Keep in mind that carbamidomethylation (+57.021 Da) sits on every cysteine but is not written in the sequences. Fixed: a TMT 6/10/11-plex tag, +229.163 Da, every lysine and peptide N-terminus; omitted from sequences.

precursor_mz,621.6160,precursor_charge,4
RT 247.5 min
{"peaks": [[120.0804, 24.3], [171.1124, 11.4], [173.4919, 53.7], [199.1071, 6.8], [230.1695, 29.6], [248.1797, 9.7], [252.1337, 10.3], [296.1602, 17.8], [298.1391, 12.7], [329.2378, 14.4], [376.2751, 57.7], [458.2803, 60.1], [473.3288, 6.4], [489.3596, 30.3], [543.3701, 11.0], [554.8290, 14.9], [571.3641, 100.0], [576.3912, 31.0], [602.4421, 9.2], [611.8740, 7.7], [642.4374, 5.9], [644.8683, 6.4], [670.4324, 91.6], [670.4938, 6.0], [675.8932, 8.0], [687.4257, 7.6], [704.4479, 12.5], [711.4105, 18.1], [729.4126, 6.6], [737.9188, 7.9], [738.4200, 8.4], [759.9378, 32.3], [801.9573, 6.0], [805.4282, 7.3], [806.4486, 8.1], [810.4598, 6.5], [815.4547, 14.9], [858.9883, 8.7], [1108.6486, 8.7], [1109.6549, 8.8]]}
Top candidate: unidentified
Precursor neutral mass: 2482.435 Da

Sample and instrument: Species sampled: Sus scrofa domesticus. Experimental condition: strain: Large White; material: myocardial tissue. Protease for the digest: trypsin. Setup: Orbitrap Fusion, HCD.